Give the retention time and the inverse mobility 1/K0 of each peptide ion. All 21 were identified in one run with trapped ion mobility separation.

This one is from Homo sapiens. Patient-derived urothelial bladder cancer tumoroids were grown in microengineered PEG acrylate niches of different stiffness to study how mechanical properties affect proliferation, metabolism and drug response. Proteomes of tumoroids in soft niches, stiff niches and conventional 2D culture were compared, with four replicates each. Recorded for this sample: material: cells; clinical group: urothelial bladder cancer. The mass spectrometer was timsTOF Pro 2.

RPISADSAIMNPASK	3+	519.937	16.3	0.809
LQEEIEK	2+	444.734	10.1	0.778
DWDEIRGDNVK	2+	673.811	18.0	0.922
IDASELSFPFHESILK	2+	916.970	36.8	1.135
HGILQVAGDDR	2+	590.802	15.4	0.858
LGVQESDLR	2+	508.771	15.7	0.804
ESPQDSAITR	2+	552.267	8.9	0.830
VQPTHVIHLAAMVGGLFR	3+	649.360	37.6	0.911
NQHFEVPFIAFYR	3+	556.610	37.6	0.811
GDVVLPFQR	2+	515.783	29.7	0.805
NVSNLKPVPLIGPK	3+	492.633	24.7	0.813
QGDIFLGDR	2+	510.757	23.2	0.820
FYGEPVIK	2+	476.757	22.4	0.808
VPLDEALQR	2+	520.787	20.6	0.817
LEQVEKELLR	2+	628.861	20.0	0.914
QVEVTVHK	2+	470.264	7.7	0.777
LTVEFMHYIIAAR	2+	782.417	37.2	1.051
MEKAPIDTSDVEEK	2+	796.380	14.0	0.998
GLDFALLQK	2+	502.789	34.1	0.821
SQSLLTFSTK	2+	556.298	27.0	0.841
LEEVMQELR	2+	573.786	24.5	0.878